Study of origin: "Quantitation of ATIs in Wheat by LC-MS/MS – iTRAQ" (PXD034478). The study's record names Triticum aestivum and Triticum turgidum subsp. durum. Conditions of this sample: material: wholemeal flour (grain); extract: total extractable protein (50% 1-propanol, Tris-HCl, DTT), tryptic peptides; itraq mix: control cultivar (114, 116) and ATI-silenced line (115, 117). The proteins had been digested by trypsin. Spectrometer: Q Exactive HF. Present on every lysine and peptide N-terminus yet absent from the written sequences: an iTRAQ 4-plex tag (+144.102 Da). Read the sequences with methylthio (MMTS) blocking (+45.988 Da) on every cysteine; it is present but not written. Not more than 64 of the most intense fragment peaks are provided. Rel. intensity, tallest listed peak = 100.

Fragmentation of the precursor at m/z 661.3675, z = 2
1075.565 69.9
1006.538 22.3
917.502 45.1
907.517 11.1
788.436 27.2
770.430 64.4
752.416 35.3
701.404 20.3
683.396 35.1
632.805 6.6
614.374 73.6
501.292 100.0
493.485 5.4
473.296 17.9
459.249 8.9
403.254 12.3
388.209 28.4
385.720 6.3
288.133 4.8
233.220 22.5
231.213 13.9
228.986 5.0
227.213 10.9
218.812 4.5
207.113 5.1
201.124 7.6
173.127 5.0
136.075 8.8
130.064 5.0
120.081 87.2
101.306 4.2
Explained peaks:
b3 501.292
imm F 120.081
b4 614.374
b9-H2O 1075.565
b6-H2O 770.430
b7-H2O 917.502
b5-H2O 683.396
b2 388.209
b6 788.436
b8 1006.538
b5 701.404
a3 473.296
LS internal 201.124
LS-CO internal 173.127
Rank 1: GWLLSSFASLP (confidence 99%)
Modified residues: only the fixed ones; Elemental formula: C61[13C]3H96N13[15N]O16; Theoretical neutral mass: 1320.7200 Da; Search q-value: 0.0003; Residues whose order the peaks leave open: G1-W2, F7-A8, S9-P11